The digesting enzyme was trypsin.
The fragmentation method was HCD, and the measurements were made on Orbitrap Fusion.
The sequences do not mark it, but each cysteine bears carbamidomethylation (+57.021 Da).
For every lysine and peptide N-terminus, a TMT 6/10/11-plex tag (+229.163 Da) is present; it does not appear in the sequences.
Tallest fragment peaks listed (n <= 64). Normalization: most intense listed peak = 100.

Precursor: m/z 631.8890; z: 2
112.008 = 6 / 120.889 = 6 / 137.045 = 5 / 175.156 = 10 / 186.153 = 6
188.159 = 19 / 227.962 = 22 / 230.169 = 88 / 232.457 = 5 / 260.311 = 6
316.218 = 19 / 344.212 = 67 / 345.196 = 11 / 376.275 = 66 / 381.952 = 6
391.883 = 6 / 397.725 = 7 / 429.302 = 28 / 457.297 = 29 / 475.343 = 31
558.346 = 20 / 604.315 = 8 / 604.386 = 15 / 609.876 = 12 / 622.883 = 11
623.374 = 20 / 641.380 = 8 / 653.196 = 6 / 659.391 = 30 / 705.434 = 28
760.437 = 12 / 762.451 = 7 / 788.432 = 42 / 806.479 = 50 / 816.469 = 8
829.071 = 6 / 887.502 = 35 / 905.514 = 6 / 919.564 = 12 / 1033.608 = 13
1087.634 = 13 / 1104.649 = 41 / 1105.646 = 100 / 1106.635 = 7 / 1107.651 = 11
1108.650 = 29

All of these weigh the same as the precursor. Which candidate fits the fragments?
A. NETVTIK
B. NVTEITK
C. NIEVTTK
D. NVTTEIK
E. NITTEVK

E (NITTEVK).

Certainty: 99%
Peak labels: 230.169 intact tag, 316.218 a1, 344.212 b1, 376.275 y1, 429.302 a2, 457.297 b2, 475.343 y2, 558.346 b3, 604.386 y3, 622.883 prec-H2O++, 623.374 prec-NH3++, 641.380 b4-H2O, 659.391 b4, 705.434 y4, 760.437 a5, 788.432 b5, 806.479 y5, 887.502 b6, 919.564 y6